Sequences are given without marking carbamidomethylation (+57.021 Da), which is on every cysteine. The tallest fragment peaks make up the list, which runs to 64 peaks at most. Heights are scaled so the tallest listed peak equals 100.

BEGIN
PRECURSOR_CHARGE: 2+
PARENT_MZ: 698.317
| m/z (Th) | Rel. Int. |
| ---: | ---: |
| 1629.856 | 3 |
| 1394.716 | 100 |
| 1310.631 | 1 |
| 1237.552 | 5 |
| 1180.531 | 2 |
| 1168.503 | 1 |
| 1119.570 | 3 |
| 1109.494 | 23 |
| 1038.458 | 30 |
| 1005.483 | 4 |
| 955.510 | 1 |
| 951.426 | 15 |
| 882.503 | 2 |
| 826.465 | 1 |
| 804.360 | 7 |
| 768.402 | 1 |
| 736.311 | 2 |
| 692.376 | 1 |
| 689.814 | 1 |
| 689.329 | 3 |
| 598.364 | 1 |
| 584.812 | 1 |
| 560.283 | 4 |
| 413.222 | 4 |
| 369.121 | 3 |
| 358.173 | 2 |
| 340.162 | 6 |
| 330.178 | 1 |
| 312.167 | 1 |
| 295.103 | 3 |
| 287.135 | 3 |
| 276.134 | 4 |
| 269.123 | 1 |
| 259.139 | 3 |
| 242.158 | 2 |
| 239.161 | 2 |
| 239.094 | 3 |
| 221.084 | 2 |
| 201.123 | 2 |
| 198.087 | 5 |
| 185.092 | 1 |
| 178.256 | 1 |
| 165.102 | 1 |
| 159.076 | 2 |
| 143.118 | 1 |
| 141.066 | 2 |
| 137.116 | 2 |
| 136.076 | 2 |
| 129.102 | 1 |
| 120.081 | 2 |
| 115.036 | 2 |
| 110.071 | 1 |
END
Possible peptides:
* GTGAASFDEFGNSK(+8) - 0.99
Calculated mass: 1394.6194 Da
Matched intensity: 43%
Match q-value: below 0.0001
Source protein: Transcription initiation factor IIB (GTF2B, Q00403)
Fragment ions:
mz,ion
1038.458,y(9)
1109.494,y(10)
951.426,y(8)
804.360,y(7)
340.162,b(5)-H2O
1237.552,y(12)
198.087,b(3)-H2O
413.222,y(4)
689.329,y(6)
259.139,a(4)
287.135,b(4)
242.158,y(2)
120.081,imm(F)
137.116,y(1)-H2O
1180.531,y(11)
159.076,b(2)
141.066,b(2)-H2O
358.173,b(5)
269.123,b(4)-H2O
330.178,a(5)

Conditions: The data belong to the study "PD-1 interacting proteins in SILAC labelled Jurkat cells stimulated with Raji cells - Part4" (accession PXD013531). Source organism: Homo sapiens. Conditions of this sample: strain: Jurkat T cells with heavy-labelled Raji B cells; material: PD-1-OST affinity-purified complexes from cell lysate; extract: Strep-Tactin affinity purification. Digestion was done with trypsin. Spectra were acquired on Orbitrap Fusion Lumos. Charge deconvolution was applied to those fragments whose charge was readable.